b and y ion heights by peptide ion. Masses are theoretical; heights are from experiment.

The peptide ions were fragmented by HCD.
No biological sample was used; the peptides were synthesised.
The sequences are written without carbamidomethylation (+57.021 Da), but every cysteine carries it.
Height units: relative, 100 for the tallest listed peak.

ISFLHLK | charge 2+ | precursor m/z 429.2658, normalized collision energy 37
BEGIN PEAKS
744.440 <77> = y6
657.408 <25> = y5
598.335 <33> = b5
510.340 <35> = y4
397.256 <100> = y3
348.192 <9> = b3
329.208 <1> = y5++
260.197 <32> = y2
201.123 <19> = b2
147.113 <14> = y1
END PEAKS

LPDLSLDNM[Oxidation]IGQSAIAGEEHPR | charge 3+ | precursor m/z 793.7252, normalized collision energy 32
BEGIN PEAKS
1471.710 <2> = b14
1364.692 <3> = y13
1313.641 <2> = b12
1251.608 <24> = y12
1194.586 <8> = y11
1185.582 <8> = b11
1133.542 <1> = y21++
1128.561 <11> = b10
1085.016 <3> = y20++
1066.528 <35> = y10
1027.502 <1> = y19++
1015.477 <30> = b9
979.496 <27> = y9
970.960 <4> = y18++
927.444 <1> = y17++
908.458 <48> = y8
870.902 <2> = y16++
868.441 <20> = b8
813.389 <1> = y15++
795.374 <100> = y7
756.367 <6> = y14++
754.398 <10> = b7
724.337 <70> = y6
682.849 <2> = y13++
667.316 <6> = y5
639.371 <5> = b6
626.307 <4> = y12++
538.273 <13> = y4
533.767 <2> = y10++
526.287 <7> = b5
490.251 <4> = y9++
454.733 <5> = y8++
439.255 <7> = b4
409.231 <16> = y3
398.191 <10> = y7++
362.672 <6> = y6++
326.171 <18> = b3
272.172 <26> = y2
211.144 <9> = b2
175.119 <5> = y1
END PEAKS

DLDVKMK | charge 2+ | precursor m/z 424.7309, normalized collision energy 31
BEGIN PEAKS
733.428 <2> = y6
620.344 <100> = y5
505.317 <33> = y4
443.214 <3> = b4
406.248 <29> = y3
367.217 <10> = y6++
344.145 <21> = b3
310.675 <5> = y5++
278.153 <32> = y2
253.162 <3> = y4++
229.118 <34> = b2
147.113 <41> = y1
END PEAKS

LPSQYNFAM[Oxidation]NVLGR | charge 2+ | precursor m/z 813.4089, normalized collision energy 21
BEGIN PEAKS
1415.674 <13> = y12
1394.677 <13> = b12
1328.642 <6> = y11
1281.593 <7> = b11
1200.583 <25> = y10
1068.482 <5> = b9
1037.520 <30> = y9
923.477 <21> = y8
921.446 <6> = b8
850.409 <7> = b7
776.408 <31> = y7
756.867 <100> = y13++
708.340 <24> = y12++
705.371 <14> = y6
703.341 <11> = b6
664.824 <6> = y11++
589.298 <18> = b5
558.336 <10> = y5
444.293 <3> = y4
426.235 <17> = b4
345.224 <21> = y3
298.176 <7> = b3
232.140 <34> = y2
211.144 <14> = b2
175.119 <6> = y1
END PEAKS

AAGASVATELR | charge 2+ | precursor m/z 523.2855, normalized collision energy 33
BEGIN PEAKS
974.527 <3> = y10
903.489 <53> = y9
846.468 <11> = y8
775.431 <83> = y7
688.399 <39> = y6
589.330 <100> = y5
518.293 <30> = y4
457.241 <3> = b6
417.246 <7> = y3
388.219 <2> = y7++
358.172 <6> = b5
288.203 <20> = y2
271.140 <18> = b4
200.103 <66> = b3
175.119 <10> = y1
143.081 <38> = b2
END PEAKS

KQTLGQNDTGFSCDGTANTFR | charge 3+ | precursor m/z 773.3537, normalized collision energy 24
BEGIN PEAKS
1552.670 <2> = b14
1437.643 <2> = b13
1433.611 <3> = y13
1332.564 <15> = y12
1277.612 <19> = b12
1275.542 <9> = y11
1190.580 <43> = b11
1128.474 <84> = y10
1043.512 <46> = b10
1041.442 <71> = y9
1031.450 <2> = y19++
998.937 <4> = b19++
986.490 <24> = b9
980.926 <4> = y18++
948.413 <3> = b18++
924.384 <8> = y17++
891.392 <2> = b17++
885.442 <21> = b8
881.411 <100> = y8
855.873 <6> = b16++
831.844 <5> = y15++
805.349 <5> = b15++
776.838 <16> = b14++
774.823 <2> = y14++
770.416 <11> = b7
766.384 <91> = y7
719.325 <6> = b13++
717.309 <9> = y13++
709.363 <32> = y6
666.786 <9> = y12++
656.373 <19> = b6
639.310 <19> = b12++
638.275 <14> = y11++
608.315 <63> = y5
595.794 <20> = b11++
564.741 <37> = y10++
537.278 <42> = y4
528.314 <6> = b5
522.259 <11> = b10++
521.225 <34> = y9++
493.749 <14> = b9++
471.293 <27> = b4
443.225 <7> = b8++
441.209 <2> = y8++
423.235 <20> = y3
385.711 <1> = b7++
358.208 <10> = b3
355.185 <2> = y6++
322.187 <17> = y2
257.161 <5> = b2
175.119 <13> = y1
END PEAKS

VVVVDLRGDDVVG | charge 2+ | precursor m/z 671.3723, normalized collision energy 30
BEGIN PEAKS
1242.669 <6> = y12
1167.637 <81> = b11
1143.600 <67> = y11
1068.568 <85> = b10
1044.532 <41> = y10
953.541 <5> = b9
945.464 <28> = y9
830.437 <25> = y8
781.493 <4> = b7
717.353 <4> = y7
534.788 <13> = b10++
512.308 <2> = b5
397.281 <2> = b4
298.213 <33> = b3
199.144 <100> = b2
175.108 <40> = y2
END PEAKS

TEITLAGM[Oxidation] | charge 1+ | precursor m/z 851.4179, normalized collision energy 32
BEGIN PEAKS
686.372 <3> = b7
629.350 <10> = b6
621.328 <6> = y6
558.313 <18> = b5
508.244 <20> = y5
445.229 <66> = b4
407.196 <28> = y4
344.182 <44> = b3
294.112 <59> = y3
231.098 <100> = b2
223.075 <68> = y2
166.053 <33> = y1
END PEAKS

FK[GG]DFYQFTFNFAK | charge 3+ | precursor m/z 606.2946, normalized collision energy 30
BEGIN PEAKS
1090.499 <3> = b7
1002.504 <10> = y8
943.431 <35> = b6
874.446 <95> = y7
815.372 <59> = b5
727.377 <100> = y6
652.309 <51> = b4
626.330 <59> = y5
596.277 <3> = b8++
505.241 <15> = b3
479.261 <24> = y4
472.219 <7> = b6++
437.727 <4> = y7++
408.190 <3> = b5++
390.214 <7> = b2
365.218 <14> = y3
364.192 <4> = y6++
218.150 <11> = y2
147.113 <11> = y1
END PEAKS

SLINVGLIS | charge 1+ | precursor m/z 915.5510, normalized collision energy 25
BEGIN PEAKS
810.508 <67> = b8
697.424 <100> = b7
584.340 <53> = b6
527.319 <77> = b5
314.207 <17> = b3
201.123 <7> = b2
END PEAKS